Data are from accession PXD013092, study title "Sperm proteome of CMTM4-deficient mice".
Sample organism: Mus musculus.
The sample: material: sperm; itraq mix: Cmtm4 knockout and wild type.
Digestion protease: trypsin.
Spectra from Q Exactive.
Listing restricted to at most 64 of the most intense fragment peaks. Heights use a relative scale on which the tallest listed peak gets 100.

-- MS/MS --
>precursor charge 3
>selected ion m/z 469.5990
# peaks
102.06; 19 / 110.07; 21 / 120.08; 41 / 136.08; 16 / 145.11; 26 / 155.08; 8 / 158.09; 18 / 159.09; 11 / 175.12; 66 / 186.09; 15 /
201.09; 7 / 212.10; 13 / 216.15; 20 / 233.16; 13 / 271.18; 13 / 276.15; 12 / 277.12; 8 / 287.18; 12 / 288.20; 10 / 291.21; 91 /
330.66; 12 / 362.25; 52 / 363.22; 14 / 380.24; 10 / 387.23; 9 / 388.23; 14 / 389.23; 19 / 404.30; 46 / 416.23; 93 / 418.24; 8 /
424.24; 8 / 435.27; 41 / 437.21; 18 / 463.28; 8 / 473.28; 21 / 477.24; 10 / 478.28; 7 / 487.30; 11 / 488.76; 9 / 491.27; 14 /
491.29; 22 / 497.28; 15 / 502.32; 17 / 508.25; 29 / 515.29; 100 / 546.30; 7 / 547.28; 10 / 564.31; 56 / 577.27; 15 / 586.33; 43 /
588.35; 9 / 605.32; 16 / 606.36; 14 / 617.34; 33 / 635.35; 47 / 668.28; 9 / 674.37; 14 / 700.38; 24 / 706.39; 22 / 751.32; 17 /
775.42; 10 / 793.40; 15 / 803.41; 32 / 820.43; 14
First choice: (itraq4)-MLLDGEIEAK(itraq4)
Match confidence: 99%
Mods: an iTRAQ 4-plex tag on the N-terminus and an iTRAQ 4-plex tag on K10
Theoretical neutral mass: 1405.7730 Da
Share of listed intensity explained: 25%
Measured neutral mass: 1405.775 Da
Peak assignments: {"y1": 291.21, "y2": 362.25, "y3": 491.29, "b1": 276.15, "b2": 389.23, "b3": 502.32, "b4": 617.34, "b5": 674.37, "b6": 803.41, "y3-H2O": 473.28, "a6": 775.42, "Imm-E": 102.06, "intact tag": 145.11}